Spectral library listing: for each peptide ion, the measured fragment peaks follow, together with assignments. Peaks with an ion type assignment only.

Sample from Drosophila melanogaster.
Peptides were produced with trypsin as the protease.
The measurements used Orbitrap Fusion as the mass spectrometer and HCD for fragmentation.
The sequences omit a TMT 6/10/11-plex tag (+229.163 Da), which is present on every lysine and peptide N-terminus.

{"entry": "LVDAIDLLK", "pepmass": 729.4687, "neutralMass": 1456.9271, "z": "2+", "peak_list": {"230.169": [100, "intact tag"], "557.348": [72, "b3"], "343.253": [64, "b1"], "856.495": [61, "b6"], "376.274": [58, "y1"], "602.442": [48, "y3"], "901.590": [39, "y6"], "628.385": [30, "b4"], "717.469": [26, "y4"], "969.579": [24, "b7"], "1016.615": [24, "y7"], "315.258": [23, "a1"], "442.321": [23, "b2"], "489.358": [22, "y2"], "1115.683": [20, "y8"], "741.468": [19, "b5"], "1082.661": [16, "b8"], "830.551": [12, "y5"], "720.462": [6, "precursor-H2O++"], "414.326": [6, "a2"], "713.476": [5, "a5"], "600.390": [5, "a4"], "300.154": [3, "DAI internal"], "699.458": [2, "y4-H2O"], "415.181": [2, "DAID internal"]}}
Match confidence: 0.99

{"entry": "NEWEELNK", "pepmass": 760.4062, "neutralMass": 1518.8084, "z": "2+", "peak_list": {"230.169": [100, "intact tag"], "376.274": [67, "y1"], "473.254": [17, "b2"], "917.418": [13, "b5"], "788.374": [11, "b4"], "490.317": [10, "y2"], "344.212": [10, "b1"], "603.400": [8, "y3"], "1030.498": [8, "b6"], "445.259": [7, "a2"], "751.901": [7, "precursor-NH3++"], "732.443": [7, "y4"], "659.330": [6, "b3"], "861.485": [6, "y5"], "1047.570": [6, "y6"]}}
Match confidence: 0.90

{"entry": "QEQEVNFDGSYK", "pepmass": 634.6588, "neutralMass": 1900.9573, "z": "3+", "peak_list": {"744.374": [100, "b4"], "376.276": [60, "y1"], "683.394": [55, "y4"], "539.340": [49, "y2"], "615.331": [43, "b3"], "487.272": [33, "b2"], "120.081": [32, "imm. F"], "798.422": [31, "y5"], "230.170": [31, "intact tag"], "843.443": [23, "b5"], "716.380": [22, "a4"], "358.229": [21, "b1"], "957.486": [20, "b6"], "626.373": [17, "y3"], "234.124": [11, "NF-CO internal"], "136.076": [9, "imm. Y"], "262.119": [8, "NF internal"], "587.336": [7, "a3"], "780.411": [7, "y5-H2O"], "263.103": [6, "FD internal"], "214.119": [6, "VN internal"], "815.448": [6, "a5"], "945.491": [6, "y6"], "665.384": [5, "y4-H2O"], "727.347": [5, "b4-NH3"], "459.277": [5, "a2"], "235.108": [4, "FD-CO internal"], "1059.534": [4, "y7"], "377.146": [4, "NFD internal"], "330.234": [4, "a1"], "929.491": [3, "a6"], "258.108": [2, "EQ internal"], "270.173": [2, "y2++"], "927.480": [2, "y6-H2O"], "320.124": [2, "FDG internal"], "240.098": [2, "EQ-H2O internal"], "726.365": [2, "b4-H2O"], "940.461": [2, "b6-NH3"], "699.352": [2, "y10-H2O++"], "390.708": [2, "y5-H2O++"]}}
Match confidence: 0.99